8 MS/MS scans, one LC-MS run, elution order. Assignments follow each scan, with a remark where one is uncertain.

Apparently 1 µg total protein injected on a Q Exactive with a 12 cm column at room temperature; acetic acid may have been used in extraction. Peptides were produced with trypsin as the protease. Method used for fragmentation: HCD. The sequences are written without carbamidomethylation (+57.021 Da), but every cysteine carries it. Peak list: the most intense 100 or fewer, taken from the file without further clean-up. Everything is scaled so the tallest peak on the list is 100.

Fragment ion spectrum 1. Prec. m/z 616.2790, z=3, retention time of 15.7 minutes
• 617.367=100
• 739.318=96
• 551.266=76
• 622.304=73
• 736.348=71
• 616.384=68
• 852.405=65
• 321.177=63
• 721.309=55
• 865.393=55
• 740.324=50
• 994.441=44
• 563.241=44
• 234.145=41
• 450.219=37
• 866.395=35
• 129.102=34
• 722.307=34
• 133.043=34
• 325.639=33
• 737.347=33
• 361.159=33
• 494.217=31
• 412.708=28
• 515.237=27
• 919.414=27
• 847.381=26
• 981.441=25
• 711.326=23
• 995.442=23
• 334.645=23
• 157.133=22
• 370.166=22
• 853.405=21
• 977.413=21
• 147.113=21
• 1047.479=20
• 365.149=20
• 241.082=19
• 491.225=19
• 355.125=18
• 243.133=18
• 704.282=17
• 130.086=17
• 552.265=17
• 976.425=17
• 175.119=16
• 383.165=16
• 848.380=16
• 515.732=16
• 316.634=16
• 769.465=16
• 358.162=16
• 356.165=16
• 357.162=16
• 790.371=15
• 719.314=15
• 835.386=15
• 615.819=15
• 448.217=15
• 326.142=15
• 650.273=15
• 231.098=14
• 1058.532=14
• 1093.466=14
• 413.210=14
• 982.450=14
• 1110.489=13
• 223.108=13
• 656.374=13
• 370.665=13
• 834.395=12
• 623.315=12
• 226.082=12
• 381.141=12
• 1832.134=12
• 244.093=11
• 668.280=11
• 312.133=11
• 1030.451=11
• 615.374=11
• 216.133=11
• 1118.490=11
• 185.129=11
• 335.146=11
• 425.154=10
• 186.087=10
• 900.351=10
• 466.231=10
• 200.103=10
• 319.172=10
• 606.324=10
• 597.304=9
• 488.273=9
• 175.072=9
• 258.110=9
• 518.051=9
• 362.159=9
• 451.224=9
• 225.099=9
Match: unidentified

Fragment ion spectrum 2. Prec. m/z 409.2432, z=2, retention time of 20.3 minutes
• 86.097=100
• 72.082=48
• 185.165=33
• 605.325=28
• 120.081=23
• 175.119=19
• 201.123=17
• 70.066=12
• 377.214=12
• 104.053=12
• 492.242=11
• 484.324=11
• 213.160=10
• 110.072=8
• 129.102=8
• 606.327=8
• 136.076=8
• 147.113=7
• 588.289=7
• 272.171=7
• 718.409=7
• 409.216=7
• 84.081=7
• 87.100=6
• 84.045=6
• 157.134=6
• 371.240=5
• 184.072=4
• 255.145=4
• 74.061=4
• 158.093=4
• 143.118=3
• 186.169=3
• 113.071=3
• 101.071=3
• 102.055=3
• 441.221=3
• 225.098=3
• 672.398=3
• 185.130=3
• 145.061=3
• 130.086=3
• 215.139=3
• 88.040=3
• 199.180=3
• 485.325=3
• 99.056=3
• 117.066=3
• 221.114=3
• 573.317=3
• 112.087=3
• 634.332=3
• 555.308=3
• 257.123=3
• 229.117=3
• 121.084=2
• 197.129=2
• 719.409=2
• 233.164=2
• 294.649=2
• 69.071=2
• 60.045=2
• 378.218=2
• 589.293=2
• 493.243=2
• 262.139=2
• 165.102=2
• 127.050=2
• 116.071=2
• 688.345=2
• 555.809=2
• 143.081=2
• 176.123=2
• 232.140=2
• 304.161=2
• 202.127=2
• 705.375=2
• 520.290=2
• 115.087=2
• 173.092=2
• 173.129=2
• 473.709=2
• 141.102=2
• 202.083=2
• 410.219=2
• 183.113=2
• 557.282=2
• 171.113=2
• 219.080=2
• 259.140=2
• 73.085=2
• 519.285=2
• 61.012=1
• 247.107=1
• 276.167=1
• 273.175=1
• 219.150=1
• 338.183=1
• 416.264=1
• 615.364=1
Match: VLLDTTR
Certainty: highly likely
Mods: none | Backbone bonds with an ion: 6 of 6
Ion assignments: 175.119 is y(1), 276.167 is y(2), 377.214 is y(3), 492.242 is y(4), 605.325 is y(5), 718.409 is y(6), 213.160 is b(2), 158.093 is y(1)-NH3, 259.140 is y(2)-NH3, 185.165 is a(2), 201.123 is internal-LD-CO, 229.117 is internal-LD, 72.082 is imm. V, 74.061 is imm. T, 86.097 is imm. L/I, 88.040 is imm. D, 112.087 is imm. R-NH3, 73.085 is imm. V iso1, 87.100 is imm. L/I iso1, 176.123 is y(1) iso1, 186.169 is a(2) iso1, 202.127 is internal-LD-CO iso1, 378.218 is y(3) iso1, 493.243 is y(4) iso1, 606.327 is y(5) iso1, 719.409 is y(6) iso1

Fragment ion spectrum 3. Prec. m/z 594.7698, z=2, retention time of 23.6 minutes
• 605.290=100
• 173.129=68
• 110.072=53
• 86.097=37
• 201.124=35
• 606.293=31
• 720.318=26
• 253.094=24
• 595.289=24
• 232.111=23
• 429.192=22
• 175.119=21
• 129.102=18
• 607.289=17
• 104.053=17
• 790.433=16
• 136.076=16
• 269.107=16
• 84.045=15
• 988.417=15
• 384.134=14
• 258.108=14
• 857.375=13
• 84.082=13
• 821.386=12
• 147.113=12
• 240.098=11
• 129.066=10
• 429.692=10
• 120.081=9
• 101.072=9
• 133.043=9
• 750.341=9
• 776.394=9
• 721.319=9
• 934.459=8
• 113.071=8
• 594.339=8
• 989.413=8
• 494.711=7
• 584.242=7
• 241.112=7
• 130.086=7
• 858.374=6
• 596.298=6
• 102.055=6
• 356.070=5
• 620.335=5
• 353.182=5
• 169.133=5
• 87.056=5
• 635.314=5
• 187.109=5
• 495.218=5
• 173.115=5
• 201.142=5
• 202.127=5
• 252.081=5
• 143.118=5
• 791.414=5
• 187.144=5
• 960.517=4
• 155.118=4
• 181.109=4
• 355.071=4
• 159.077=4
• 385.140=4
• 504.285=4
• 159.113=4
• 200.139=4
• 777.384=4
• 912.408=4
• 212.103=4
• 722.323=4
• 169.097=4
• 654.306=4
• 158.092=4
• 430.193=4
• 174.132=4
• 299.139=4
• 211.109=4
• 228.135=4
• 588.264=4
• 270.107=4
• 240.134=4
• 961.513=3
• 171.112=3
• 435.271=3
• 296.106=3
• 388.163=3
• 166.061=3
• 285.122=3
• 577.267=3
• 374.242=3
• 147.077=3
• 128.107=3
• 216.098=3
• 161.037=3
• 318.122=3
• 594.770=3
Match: unassigned

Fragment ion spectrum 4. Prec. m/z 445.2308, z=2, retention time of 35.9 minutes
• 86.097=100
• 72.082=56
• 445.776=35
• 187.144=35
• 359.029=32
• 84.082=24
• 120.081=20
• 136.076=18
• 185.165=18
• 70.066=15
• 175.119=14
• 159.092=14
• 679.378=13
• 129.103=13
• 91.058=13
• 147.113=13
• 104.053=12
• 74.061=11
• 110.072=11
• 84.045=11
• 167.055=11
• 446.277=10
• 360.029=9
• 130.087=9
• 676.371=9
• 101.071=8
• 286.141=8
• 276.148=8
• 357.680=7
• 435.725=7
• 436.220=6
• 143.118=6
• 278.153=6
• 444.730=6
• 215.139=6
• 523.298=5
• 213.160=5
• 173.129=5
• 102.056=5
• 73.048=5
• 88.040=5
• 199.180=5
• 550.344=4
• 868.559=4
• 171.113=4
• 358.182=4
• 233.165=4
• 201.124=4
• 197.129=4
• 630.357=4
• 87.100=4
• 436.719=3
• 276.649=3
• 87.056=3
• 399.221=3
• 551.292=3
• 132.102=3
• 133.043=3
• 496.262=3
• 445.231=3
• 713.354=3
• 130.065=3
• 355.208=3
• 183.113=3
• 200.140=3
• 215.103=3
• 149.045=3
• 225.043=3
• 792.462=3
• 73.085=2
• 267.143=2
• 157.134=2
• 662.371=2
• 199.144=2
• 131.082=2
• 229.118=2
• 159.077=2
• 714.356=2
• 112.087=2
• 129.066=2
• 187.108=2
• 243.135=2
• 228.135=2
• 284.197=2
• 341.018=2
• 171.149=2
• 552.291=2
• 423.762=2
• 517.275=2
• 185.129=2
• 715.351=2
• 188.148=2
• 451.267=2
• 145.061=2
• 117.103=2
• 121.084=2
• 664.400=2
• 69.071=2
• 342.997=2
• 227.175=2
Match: unknown

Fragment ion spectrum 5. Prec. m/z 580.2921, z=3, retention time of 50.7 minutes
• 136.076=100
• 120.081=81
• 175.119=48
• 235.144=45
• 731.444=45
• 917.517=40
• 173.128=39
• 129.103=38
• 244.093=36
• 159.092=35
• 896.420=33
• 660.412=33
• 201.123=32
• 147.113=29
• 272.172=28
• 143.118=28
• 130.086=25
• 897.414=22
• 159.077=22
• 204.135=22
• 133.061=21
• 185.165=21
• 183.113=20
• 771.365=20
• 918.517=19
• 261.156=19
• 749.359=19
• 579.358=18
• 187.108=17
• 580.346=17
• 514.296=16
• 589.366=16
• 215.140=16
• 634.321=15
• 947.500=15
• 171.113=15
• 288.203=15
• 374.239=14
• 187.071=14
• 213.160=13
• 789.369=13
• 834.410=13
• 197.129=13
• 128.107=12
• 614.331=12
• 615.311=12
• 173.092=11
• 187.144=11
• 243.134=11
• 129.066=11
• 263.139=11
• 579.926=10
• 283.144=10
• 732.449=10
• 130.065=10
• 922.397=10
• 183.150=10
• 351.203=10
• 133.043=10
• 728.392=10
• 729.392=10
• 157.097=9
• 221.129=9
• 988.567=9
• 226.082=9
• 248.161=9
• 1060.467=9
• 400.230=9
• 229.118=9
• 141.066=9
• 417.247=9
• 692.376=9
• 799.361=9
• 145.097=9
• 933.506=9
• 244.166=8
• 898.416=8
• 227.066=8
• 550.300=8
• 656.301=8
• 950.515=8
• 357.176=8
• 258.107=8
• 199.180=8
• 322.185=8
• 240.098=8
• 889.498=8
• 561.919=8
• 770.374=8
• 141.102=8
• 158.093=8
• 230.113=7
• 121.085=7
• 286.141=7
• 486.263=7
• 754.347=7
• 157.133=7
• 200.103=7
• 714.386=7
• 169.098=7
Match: VTAGVEAEMHVTYFGK
Certainty: highly likely
Mods: none | Backbone bonds with an ion: 7 of 15
Ion assignments: 147.113 is y(1), 204.135 is y(2), 351.203 is y(3), 615.311 is y(5), 714.386 is y(6), 656.301 is y(11)++, 201.123 is b(2), 129.103 is y(1)-H2O, 130.086 is y(1)-NH3, 187.108 is y(2)-NH3, 834.410 is y(7)-NH3, 183.113 is b(2)-H2O, 173.128 is a(2), 244.166 is a(3), 230.113 is internal-TAG, 286.141 is internal-GVE, 357.176 is internal-AGVE, 120.081 is imm. F, 136.076 is imm. Y, 121.085 is imm. F iso1

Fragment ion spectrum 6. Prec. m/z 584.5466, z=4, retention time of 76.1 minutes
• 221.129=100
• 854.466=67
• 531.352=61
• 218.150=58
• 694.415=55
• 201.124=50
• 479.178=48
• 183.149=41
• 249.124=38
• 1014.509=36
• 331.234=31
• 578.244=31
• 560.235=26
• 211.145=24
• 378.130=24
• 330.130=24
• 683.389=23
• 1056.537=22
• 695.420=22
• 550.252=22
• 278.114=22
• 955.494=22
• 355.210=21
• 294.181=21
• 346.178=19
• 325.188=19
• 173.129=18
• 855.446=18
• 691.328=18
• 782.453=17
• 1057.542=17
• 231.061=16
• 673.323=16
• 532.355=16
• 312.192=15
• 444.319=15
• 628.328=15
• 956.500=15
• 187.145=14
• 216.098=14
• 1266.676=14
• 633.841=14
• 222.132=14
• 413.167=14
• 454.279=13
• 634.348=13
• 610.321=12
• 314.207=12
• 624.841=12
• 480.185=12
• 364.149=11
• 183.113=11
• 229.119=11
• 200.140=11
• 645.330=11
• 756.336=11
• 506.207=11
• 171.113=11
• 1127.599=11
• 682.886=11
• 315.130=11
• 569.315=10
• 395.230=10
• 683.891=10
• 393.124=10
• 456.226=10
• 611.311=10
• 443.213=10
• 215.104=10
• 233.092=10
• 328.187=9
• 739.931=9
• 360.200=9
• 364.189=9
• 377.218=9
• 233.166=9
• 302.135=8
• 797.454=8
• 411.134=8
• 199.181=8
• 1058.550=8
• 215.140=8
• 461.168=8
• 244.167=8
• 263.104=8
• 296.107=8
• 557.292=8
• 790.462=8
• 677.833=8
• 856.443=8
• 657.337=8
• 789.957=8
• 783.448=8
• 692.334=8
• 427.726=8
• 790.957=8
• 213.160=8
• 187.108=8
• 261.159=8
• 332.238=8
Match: TFDDVLYNTPLTTCYSLIAK
Certainty: almost certain
Mods: only the fixed ones | Backbone bonds with an ion: 14 of 19
Ion assignments: 218.150 is y(2), 331.234 is y(3), 444.319 is y(4), 531.352 is y(5), 694.415 is y(6), 427.726 is y(7)++, 955.494 is y(8), 1056.537 is y(9), 1266.676 is y(11), 633.841 is y(11)++, 249.124 is b(2), 364.149 is b(3), 479.178 is b(4), 578.244 is b(5), 691.328 is b(6), 200.140 is y(2)-H2O, 201.124 is y(2)-NH3, 314.207 is y(3)-NH3, 624.841 is y(11)-H2O++, 461.168 is b(4)-H2O, 560.235 is b(5)-H2O, 673.323 is b(6)-H2O, 221.129 is a(2), 550.252 is a(5), 183.149 is internal-PL-CO, 187.108 is internal-DV-CO, 187.145 is internal-LT-CO, 211.145 is internal-PL, 213.160 is internal-VL, 215.104 is internal-DV, 215.140 is internal-LT, 216.098 is internal-NT, 231.061 is internal-DD, 263.104 is internal-FD, 278.114 is internal-YN, 294.181 is internal-TPL-H2O, 312.192 is internal-TPL, 328.187 is internal-DVL, 330.130 is internal-DDV, 346.178 is internal-YSL-H2O, 364.189 is internal-YSL, 378.130 is internal-FDD, 393.124 is internal-CYS-H2O, 411.134 is internal-CYS, 443.213 is internal-DDVL, 222.132 is a(2) iso1, 332.238 is y(3) iso1, 480.185 is b(4) iso1, 532.355 is y(5) iso1, 634.348 is y(11)++ iso1, 692.334 is b(6) iso1, 695.420 is y(6) iso1, 956.500 is y(8) iso1, 1057.542 is y(9) iso1, 1058.550 is y(9) iso2
Likely interfering peptide: DGQPLNMILDDGGDLTNLVHAK, charge 4, m/z 584.80; its peaks: 355.210 is y(3), 454.279 is y(4), 756.336 is b(7), 782.453 is y(7)

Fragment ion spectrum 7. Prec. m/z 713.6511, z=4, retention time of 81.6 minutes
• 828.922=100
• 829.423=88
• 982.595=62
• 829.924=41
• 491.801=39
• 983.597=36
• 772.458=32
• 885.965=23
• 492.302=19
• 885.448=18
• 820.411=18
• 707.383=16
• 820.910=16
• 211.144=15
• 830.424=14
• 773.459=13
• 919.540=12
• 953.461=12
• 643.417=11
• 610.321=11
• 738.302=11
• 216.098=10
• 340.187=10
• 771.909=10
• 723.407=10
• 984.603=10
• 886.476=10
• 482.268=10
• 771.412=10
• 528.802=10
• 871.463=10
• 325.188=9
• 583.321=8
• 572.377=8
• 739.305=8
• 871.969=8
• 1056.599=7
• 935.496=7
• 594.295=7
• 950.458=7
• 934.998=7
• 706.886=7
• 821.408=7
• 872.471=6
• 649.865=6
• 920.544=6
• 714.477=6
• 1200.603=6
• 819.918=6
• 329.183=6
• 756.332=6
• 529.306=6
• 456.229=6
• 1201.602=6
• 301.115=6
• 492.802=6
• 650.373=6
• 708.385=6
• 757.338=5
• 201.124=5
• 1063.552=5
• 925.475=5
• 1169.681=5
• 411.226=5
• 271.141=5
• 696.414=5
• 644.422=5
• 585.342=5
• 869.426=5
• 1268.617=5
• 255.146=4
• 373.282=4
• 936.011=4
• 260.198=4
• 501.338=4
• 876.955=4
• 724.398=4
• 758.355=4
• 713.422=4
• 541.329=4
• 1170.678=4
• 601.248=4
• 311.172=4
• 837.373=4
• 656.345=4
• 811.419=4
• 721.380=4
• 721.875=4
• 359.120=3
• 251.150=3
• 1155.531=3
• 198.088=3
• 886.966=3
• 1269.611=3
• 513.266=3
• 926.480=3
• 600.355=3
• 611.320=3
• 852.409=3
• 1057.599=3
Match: no peptide assigned
Part of the spectrum fits: NTIQHILVHIENEDIVPLEAAQLLK, charge 4, m/z 713.40; its peaks: 216.098 is b(2), 260.198 is y(2), 329.183 is b(3), 373.282 is y(3), 501.338 is y(4), 572.377 is y(5), 594.295 is b(5), 643.417 is y(6), 707.383 is b(6), 772.458 is y(7), 919.540 is b(8), 982.595 is y(9), 1056.599 is b(9), 1169.681 is b(10)

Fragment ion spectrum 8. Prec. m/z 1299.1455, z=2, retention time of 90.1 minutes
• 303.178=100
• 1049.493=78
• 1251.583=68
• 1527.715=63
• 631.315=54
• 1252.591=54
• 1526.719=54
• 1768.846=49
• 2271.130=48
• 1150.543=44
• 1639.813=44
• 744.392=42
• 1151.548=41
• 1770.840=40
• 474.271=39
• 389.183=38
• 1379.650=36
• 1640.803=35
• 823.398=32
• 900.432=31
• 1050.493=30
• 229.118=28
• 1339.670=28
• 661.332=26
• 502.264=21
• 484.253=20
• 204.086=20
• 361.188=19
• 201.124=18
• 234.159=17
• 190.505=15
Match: DLVPGSFIEIFQTTPEYELDQR
Certainty: highly likely
Mods: none | Backbone bonds with an ion: 10 of 21
Ion assignments: 303.178 is y(2), 823.398 is y(6), 1049.493 is y(8), 1150.543 is y(9), 1251.583 is y(10), 1379.650 is y(11), 1526.719 is y(12), 1639.813 is y(13), 1768.846 is y(14), 229.118 is b(2), 201.124 is a(2), 389.183 is internal-PGSF, 631.315 is internal-PGSFIE, 1050.493 is y(8) iso1, 1151.548 is y(9) iso1, 1252.591 is y(10) iso1, 1527.715 is y(12) iso1, 1640.803 is y(13) iso1